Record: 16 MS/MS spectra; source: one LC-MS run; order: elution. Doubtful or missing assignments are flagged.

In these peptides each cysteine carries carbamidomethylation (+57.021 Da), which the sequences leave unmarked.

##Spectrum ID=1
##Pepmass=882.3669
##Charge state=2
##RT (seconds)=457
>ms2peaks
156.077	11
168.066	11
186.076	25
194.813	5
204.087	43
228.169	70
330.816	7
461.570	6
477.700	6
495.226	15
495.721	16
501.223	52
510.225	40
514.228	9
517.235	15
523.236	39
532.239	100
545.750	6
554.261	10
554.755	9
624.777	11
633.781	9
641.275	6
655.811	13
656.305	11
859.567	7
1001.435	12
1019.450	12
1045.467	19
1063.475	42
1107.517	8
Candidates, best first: no reliable match
Precursor neutral mass: 1762.719 Da

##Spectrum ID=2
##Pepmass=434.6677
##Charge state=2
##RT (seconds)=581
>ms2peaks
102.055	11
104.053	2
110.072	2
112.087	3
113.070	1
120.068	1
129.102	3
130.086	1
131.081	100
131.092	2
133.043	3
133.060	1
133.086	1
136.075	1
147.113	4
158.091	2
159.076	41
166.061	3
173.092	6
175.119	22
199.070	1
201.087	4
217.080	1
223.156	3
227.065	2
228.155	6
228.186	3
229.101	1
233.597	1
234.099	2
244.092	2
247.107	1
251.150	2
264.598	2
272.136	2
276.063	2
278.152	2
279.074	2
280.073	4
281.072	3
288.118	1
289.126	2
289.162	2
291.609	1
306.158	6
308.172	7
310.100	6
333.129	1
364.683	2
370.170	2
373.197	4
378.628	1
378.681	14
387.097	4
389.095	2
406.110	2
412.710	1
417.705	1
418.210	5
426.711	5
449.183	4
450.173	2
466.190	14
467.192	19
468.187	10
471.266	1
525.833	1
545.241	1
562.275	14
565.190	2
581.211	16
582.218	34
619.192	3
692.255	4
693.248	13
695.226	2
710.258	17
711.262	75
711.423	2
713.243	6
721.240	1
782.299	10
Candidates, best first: no reliable match
Precursor neutral mass: 867.321 Da

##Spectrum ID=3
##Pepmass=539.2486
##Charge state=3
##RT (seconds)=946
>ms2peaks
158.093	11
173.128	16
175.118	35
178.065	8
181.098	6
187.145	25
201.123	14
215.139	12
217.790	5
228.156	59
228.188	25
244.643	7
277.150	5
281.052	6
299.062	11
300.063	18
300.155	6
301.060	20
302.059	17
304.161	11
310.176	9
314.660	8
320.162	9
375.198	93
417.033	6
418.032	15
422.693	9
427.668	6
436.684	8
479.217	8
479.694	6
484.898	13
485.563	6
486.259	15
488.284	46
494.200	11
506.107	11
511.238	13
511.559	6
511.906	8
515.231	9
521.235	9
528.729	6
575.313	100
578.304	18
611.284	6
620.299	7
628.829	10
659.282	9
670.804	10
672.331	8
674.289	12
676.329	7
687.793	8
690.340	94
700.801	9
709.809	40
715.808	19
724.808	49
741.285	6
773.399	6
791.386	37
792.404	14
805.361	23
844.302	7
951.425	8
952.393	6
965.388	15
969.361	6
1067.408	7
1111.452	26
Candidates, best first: no peptide assigned
Precursor neutral mass: 1614.724 Da

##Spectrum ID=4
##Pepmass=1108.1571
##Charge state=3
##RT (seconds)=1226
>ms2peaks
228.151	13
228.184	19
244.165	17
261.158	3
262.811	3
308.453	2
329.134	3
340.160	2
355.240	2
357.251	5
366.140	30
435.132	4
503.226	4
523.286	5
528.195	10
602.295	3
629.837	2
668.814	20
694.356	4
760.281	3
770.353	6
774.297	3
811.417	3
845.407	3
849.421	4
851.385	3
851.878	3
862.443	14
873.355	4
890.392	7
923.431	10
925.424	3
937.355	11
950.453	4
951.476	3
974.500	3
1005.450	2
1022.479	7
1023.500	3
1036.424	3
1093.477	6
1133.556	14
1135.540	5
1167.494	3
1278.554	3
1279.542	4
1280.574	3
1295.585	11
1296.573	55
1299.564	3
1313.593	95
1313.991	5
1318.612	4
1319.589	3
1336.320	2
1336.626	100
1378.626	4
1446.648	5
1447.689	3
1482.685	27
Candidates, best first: not identified
Precursor neutral mass: 3321.449 Da

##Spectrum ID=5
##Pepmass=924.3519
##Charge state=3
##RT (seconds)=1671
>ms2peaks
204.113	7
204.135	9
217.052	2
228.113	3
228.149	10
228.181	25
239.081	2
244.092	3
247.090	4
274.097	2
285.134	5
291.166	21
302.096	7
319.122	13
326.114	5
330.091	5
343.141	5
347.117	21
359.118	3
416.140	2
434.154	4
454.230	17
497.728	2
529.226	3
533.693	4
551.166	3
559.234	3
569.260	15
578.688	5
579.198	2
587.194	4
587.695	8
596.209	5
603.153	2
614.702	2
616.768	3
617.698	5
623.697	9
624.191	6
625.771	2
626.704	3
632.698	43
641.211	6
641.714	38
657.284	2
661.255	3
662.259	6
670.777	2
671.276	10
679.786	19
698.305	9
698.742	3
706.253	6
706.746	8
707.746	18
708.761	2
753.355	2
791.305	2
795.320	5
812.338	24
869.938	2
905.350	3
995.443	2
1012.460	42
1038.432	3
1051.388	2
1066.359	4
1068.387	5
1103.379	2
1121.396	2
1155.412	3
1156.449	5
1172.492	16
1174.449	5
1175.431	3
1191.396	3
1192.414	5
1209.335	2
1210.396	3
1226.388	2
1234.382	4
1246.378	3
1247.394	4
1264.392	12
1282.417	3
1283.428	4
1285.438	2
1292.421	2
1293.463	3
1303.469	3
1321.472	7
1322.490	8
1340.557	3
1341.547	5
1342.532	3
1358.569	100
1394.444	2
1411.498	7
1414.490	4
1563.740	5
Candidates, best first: no reliable match
Precursor neutral mass: 2770.034 Da

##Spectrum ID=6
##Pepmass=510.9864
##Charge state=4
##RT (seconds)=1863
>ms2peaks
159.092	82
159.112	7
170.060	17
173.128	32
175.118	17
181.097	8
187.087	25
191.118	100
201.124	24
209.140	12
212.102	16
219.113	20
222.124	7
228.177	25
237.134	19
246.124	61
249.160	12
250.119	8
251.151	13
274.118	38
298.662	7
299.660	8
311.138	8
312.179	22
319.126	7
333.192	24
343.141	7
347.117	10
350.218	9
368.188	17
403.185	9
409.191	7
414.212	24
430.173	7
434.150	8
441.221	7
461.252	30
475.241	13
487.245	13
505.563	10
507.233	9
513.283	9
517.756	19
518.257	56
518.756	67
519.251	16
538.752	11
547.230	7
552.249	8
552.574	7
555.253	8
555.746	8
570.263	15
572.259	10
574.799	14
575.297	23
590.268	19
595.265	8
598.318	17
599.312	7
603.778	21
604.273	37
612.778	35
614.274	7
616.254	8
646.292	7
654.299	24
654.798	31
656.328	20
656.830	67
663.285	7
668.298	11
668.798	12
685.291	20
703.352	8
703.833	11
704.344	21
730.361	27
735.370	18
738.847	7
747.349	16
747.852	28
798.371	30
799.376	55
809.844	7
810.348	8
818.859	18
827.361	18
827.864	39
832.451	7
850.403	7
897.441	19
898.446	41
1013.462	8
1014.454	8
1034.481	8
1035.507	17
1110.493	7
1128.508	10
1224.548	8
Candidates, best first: no reliable match
Precursor neutral mass: 2039.916 Da
A peptide near this m/z would explain some peaks: AFYLHVLDEEHR/3 at m/z 510.26, with 175.118 (y1+) | 219.113 (b2+) | 312.179 (y2+) | 441.221 (y3+) | 570.263 (y4+) | 685.291 (y5+) | 798.371 (y6+) | 897.441 (y7+)

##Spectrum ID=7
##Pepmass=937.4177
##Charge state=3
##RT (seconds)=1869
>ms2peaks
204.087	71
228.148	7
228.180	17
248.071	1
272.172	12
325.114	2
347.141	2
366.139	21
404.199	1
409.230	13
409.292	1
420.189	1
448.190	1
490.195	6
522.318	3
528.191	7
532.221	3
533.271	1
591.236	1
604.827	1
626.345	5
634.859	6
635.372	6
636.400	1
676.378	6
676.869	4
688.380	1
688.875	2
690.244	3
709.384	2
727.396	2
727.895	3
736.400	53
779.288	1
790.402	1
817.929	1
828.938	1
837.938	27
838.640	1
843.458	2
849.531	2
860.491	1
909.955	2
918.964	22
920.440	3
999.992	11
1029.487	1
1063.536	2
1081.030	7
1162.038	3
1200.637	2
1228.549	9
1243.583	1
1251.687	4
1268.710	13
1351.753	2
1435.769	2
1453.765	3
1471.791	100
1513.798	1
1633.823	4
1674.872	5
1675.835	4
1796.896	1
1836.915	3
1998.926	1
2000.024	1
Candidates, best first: unidentified
Precursor neutral mass: 2809.231 Da

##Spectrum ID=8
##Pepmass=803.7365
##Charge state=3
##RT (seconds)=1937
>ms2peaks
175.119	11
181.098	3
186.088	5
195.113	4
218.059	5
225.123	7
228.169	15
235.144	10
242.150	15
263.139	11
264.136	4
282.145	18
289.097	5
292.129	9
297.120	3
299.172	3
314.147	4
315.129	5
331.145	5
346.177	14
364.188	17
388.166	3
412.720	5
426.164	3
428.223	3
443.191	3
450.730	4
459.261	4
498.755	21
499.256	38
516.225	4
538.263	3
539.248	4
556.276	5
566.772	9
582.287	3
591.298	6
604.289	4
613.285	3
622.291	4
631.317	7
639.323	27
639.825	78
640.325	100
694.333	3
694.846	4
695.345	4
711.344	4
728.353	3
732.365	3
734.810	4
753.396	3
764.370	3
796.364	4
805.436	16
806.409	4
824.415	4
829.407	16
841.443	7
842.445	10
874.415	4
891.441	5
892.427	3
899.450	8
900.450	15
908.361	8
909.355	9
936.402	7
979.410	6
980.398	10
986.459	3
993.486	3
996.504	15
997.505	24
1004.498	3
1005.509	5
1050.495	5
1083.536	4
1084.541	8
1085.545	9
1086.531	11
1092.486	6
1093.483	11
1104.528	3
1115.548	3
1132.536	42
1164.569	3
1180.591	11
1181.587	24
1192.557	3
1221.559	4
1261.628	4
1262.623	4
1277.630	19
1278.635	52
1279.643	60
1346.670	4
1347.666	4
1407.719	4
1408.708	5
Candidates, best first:
  IQGQELTAYQPPSPPAQSGFHR, probability 99%
Calculated monoisotopic mass: 2408.1873 Da
Intensity explained: 20%
Cleavages seen: 11 of 21
Precursor neutral mass: 2408.188 Da
Order not shown by the fragments: I1-Q2, Q4-E5, L6-A8, P15-H21
Annotation: 175.119 (y1+) | 899.450 (y8+) | 996.504 (y9+) | 498.755 (y9++) | 1083.536 (y10+) | 1180.591 (y11+) | 1277.630 (y12+) | 639.323 (y12++) | 1084.541 (y20++) | 242.150 (b2+) | 299.172 (b3+) | 556.276 (b5+) | 841.443 (b8+) | 1004.498 (b9+) | 582.287 (y11-NH3++) | 694.846 (y13-NH3++) | 225.123 (b2-NH3+) | 282.145 (b3-NH3+) | 538.263 (b5-H2O+) | 539.248 (b5-NH3+) | 824.415 (b8-NH3+) | 1115.548 (b10-NH3+) | 695.345 (y13-NH3++ 13C)

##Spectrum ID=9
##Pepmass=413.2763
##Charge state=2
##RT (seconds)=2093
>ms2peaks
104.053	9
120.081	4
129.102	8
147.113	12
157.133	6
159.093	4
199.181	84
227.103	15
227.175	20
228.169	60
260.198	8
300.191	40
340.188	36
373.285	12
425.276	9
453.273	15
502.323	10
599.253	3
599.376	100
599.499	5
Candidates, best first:
  LLPELLK, probability 80%
  something else, probability 20%
Precursor neutral mass: 824.538 Da
Annotation: 147.113 (y1+) | 260.198 (y2+) | 373.285 (y3+) | 502.323 (y4+) | 599.376 (y5+) | 300.191 (y5++) | 227.175 (b2+) | 453.273 (b4+) | 129.102 (y1-H2O+) | 199.181 (a2+) | 425.276 (a4+) | 227.103 (internal PE) | 340.188 (internal LPE)

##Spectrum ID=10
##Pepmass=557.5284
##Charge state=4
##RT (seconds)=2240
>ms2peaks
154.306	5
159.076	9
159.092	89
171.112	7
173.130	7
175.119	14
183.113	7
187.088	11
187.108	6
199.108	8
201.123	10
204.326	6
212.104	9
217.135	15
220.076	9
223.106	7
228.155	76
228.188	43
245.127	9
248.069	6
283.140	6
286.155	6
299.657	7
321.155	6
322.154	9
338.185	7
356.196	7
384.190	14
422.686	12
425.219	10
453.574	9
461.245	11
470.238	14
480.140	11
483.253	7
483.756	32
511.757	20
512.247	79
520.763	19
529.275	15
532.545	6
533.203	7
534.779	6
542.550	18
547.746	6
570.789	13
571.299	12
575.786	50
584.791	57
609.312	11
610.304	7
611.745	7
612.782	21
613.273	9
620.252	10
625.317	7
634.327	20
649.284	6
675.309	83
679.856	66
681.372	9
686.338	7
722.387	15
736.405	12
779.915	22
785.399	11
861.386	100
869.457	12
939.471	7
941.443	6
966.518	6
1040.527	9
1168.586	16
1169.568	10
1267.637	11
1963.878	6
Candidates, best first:
  TPNAVVGHYTQVVWYSSYR, probability 99%
Calculated monoisotopic mass: 2226.0858 Da
Intensity explained: 53%
Cleavages seen: 13 of 18
Precursor neutral mass: 2226.084 Da
Order not shown by the fragments: T1-P2, N3-A4, V6-Y9
Annotation: 175.119 (y1+) | 338.185 (y2+) | 425.219 (y3+) | 512.247 (y4+) | 675.309 (y5+) | 861.386 (y6+) | 199.108 (b2+) | 384.190 (b4+) | 483.253 (b5+) | 939.471 (b9+) | 470.238 (b9++) | 1040.527 (b10+) | 520.763 (b10++) | 1168.586 (b11+) | 584.791 (b11++) | 1267.637 (b12+) | 634.327 (b12++) | 321.155 (y2-NH3+) | 422.686 (y6-NH3++) | 1169.568 (y9-H2O+) | 511.757 (b10-H2O++) | 575.786 (b11-H2O++) | 625.317 (b12-H2O++) | 171.112 (a2+) | 356.196 (a4+) | 212.104 (internal PN) | 283.140 (internal PNA) | 286.155 (internal VW) | 159.092 (imm. W)

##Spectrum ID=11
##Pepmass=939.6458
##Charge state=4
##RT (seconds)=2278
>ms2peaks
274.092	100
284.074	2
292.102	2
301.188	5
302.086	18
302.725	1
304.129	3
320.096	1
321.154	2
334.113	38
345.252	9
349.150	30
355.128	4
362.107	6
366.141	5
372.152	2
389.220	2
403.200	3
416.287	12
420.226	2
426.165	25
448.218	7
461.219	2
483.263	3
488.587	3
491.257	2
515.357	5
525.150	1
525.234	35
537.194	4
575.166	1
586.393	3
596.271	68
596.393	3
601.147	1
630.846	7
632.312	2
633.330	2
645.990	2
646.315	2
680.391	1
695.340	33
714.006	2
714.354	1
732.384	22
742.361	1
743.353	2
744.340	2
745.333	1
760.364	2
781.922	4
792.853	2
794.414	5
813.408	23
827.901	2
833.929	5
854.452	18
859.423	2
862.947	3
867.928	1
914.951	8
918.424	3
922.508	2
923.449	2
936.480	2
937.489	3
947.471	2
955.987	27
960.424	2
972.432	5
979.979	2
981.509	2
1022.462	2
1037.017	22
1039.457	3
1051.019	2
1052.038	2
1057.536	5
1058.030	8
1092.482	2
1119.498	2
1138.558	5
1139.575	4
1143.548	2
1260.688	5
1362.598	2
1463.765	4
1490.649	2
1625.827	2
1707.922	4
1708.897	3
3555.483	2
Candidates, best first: unknown
Precursor neutral mass: 3754.554 Da

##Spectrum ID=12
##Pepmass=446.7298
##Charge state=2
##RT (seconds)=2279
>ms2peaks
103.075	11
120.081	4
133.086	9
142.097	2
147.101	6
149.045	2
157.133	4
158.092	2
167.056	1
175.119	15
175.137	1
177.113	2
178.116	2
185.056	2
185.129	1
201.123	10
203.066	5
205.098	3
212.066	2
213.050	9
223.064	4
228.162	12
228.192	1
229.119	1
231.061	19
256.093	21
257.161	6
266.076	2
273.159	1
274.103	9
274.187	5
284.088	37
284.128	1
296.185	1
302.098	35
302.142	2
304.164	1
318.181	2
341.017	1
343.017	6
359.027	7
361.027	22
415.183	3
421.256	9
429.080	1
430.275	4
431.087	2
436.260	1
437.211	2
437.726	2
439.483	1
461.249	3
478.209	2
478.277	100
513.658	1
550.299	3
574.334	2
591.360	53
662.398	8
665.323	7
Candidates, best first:
  LNEDFVR, probability 50%
  something else, probability 50%
Precursor neutral mass: 891.445 Da
Annotation: 175.119 (y1+) | 274.187 (y2+) | 421.256 (y3+) | 665.323 (y5+) | 158.092 (y1-NH3+) | 257.161 (y2-NH3+) | 437.726 (parent-H2O++) | 120.081 (imm. F)

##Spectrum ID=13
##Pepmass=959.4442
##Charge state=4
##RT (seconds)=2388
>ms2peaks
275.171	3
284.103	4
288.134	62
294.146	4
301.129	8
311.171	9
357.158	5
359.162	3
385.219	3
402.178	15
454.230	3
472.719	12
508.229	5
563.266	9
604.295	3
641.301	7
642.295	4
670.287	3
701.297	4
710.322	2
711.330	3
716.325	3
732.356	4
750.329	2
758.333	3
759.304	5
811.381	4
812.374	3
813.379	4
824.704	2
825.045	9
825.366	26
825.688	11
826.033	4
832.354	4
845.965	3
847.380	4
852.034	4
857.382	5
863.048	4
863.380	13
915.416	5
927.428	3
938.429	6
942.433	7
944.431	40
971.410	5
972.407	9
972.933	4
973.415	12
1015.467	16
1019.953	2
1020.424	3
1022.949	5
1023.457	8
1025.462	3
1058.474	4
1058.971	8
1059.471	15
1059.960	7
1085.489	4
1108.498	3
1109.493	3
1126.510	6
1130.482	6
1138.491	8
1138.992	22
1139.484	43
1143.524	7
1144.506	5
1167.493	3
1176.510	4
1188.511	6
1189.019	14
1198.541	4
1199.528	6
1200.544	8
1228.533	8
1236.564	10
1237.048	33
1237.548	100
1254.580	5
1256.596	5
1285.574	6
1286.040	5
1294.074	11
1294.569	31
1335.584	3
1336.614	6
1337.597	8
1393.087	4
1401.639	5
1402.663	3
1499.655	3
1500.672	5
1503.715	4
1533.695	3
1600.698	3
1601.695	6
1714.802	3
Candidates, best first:
  FHLNEPEASTQFMTQNYQDSPILQAPDQGSSEPK, probability 90%
Calculated monoisotopic mass: 3833.7479 Da
Intensity explained: 32%
Cleavages seen: 14 of 33
Precursor neutral mass: 3833.748 Da
Order not shown by the fragments: F1-E5, P6-A8, M13-Y17, Q18-I22, G29-K34
Annotation: 604.295 (y6+) | 732.356 (y7+) | 847.380 (y8+) | 944.431 (y9+) | 472.719 (y9++) | 1015.467 (y10+) | 508.229 (y10++) | 1143.524 (y11+) | 1256.596 (y12+) | 641.301 (b5+) | 938.429 (b8+) | 1025.462 (b9+) | 1126.510 (b10+) | 1254.580 (b11+) | 1401.639 (b12+) | 1019.953 (b17++) | 563.266 (y11-H2O++) | 1108.498 (b10-H2O+) | 1109.493 (b10-NH3+) | 1236.564 (b11-H2O+) | 1237.548 (b11-NH3+) | 758.333 (b13-NH3++) | 1176.510 (b20-NH3++) | 1337.597 (b23-H2O++) | 454.230 (internal LNEP)

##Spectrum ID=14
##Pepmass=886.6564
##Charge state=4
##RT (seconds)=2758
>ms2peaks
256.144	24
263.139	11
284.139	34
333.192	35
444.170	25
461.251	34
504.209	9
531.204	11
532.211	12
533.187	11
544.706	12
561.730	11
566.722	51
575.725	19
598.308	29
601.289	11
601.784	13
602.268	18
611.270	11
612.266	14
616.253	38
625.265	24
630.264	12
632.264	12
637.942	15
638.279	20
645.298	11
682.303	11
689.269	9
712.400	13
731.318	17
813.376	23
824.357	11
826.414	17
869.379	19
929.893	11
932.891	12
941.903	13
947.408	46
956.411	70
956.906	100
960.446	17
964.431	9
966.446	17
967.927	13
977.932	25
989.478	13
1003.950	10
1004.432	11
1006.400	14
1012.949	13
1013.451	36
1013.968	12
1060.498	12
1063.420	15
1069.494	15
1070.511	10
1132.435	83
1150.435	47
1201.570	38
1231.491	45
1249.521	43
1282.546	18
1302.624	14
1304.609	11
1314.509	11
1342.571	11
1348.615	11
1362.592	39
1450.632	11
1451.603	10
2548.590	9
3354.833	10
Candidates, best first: no confident match
Precursor neutral mass: 3542.596 Da

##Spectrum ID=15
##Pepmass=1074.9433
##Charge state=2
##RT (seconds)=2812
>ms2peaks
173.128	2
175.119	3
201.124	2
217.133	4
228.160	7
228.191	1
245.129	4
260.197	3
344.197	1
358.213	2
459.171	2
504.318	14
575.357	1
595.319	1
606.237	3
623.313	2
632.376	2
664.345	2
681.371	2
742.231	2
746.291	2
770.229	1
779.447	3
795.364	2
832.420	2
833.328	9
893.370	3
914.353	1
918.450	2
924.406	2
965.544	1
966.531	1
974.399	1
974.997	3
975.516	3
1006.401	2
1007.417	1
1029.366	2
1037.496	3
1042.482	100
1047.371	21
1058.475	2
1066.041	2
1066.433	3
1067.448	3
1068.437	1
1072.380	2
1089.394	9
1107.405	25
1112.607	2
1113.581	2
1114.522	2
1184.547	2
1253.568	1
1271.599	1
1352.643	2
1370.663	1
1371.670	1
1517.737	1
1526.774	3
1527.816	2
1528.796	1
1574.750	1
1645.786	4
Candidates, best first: not identified
Precursor neutral mass: 2147.872 Da

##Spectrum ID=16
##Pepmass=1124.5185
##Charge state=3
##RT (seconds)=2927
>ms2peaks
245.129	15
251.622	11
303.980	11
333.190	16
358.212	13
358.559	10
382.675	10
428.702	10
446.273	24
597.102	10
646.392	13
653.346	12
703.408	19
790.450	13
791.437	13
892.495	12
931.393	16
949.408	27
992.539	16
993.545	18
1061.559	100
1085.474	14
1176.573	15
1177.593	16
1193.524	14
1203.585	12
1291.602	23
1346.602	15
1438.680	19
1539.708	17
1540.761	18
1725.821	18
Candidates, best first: unassigned
Precursor neutral mass: 3370.534 Da

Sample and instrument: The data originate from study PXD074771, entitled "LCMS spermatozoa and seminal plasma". The origin of the sample is Equus caballus. Paired proteomic comparison of seminal plasma and spermatozoa fractions obtained from the same ejaculates of adult stallions. The aim is to compare abundance-based functional specialization between the two semen compartments. Ejaculates separated into seminal plasma and sperm pellet; proteins digested and analysed by Vanquish nanoLC with Orbitrap Exploris 240 in DDA mode; Sequest HT search against horse UniProt proteome, 1% FDR. Sample conditions: material: spermatozoa (semen pellet). The protease used was trypsin. MS/MS fragmentation: HCD.